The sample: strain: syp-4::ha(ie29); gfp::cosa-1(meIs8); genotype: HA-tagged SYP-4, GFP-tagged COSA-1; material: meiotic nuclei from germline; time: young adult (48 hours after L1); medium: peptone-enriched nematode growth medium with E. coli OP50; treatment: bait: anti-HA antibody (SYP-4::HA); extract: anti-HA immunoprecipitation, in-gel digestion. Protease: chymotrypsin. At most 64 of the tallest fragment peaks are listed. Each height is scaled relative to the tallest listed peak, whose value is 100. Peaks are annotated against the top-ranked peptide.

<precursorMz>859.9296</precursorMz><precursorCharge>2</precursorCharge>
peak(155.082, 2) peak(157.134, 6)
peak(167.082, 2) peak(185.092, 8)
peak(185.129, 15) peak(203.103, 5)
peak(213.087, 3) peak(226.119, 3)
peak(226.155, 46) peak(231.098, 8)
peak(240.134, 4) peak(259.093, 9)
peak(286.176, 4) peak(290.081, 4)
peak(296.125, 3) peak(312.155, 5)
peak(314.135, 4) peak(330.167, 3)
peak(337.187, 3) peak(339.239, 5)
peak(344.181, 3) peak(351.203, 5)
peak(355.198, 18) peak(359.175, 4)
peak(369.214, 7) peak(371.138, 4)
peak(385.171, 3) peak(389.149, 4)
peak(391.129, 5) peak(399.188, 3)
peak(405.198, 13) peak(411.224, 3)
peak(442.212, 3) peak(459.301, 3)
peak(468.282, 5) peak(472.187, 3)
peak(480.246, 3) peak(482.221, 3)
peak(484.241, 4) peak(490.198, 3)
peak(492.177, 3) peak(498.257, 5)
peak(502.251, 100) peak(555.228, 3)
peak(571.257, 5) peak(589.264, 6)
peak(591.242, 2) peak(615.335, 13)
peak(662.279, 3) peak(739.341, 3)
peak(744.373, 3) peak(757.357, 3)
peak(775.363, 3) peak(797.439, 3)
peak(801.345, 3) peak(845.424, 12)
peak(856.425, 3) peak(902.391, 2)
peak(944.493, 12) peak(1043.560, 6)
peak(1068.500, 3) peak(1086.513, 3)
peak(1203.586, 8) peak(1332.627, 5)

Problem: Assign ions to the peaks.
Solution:
157.13 a2
185.09 TT-H2O internal
185.13 b2
203.10 TT internal
213.09 TE-H2O internal
226.16 PK internal
231.10 TE internal
259.09 y2-H2O
286.18 b3
290.08 EC[Carbamidomethyl] internal
312.16 VTE-H2O internal
330.17 VTE internal
337.19 PKE-H2O internal
339.24 IPK internal
344.18 TEI internal
355.20 PKE internal
359.18 C[Carbamidomethyl]VV internal
369.21 b4-H2O
371.14 EC[Carbamidomethyl]V-H2O internal
389.15 EC[Carbamidomethyl]V internal
391.13 TEC[Carbamidomethyl] internal
405.20 y3
468.28 EIPK internal
484.24 y4-H2O
490.20 TEC[Carbamidomethyl]V internal
492.18 TTEC[Carbamidomethyl] internal
498.26 b5-H2O
502.25 y4
615.34 y5
744.37 y6
757.36 b7-H2O
775.36 b7
845.42 y7
856.43 b8-H2O
944.49 y8
1043.56 y9
1086.51 b10-H2O
1203.59 y10
1332.63 y11

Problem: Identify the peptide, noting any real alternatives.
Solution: LATTEC[Carbamidomethyl]VVTEIPKEE
Estimated confidence: 99%

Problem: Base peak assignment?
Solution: m/z 502.251, ion y4, the last 4 residues (PKEE), charge 1+.

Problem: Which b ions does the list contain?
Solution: b2, b3 and b7.

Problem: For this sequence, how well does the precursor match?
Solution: The error is +0.1 ppm relative to the theoretical m/z of 859.9295.